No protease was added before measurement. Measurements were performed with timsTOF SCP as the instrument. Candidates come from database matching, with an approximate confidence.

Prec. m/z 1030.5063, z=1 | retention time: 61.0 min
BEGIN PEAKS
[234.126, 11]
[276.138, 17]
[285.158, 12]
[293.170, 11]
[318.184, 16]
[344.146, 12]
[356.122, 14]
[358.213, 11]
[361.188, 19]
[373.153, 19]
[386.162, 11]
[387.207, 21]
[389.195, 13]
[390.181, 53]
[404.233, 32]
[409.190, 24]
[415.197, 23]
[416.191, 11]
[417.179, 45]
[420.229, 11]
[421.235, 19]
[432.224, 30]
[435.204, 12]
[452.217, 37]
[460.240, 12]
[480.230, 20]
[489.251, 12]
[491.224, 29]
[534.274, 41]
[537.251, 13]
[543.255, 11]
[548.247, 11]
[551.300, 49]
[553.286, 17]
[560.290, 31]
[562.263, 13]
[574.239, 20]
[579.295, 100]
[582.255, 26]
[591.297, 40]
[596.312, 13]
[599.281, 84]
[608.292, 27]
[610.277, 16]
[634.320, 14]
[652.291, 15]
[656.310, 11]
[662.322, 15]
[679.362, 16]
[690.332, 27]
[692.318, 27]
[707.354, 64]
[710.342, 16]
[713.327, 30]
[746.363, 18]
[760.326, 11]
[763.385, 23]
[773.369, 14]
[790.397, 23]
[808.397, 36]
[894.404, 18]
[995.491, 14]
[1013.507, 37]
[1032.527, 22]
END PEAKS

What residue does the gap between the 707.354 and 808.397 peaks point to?
The spacing comes out at 101.043. That corresponds to threonine (T), residue mass 101.048.

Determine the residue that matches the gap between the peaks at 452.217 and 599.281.
The match is phenylalanine (F): gap 147.064, residue mass 147.068.

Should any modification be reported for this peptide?
None.

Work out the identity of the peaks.
ion	m/z
y4	452.217
y5 +F	599.281
y6 +N	713.327
b3 +FAV	318.184
b4 +N	432.224
b5 +F	579.295
b6 +Q	707.354
b7 +T	808.397
y5-NH3	582.255
b4-NH3	415.197
b5-NH3	562.263
b6-NH3	690.332
b7-H2O	790.397
a4	404.233
a5	551.300
a6	679.362
internal AVN	285.158
internal VNF	361.188
internal NFQ	390.181
internal VNFQ	489.251
internal NFQT	491.224

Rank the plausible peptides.
1. FAVNFQTGF (prob. 0.99)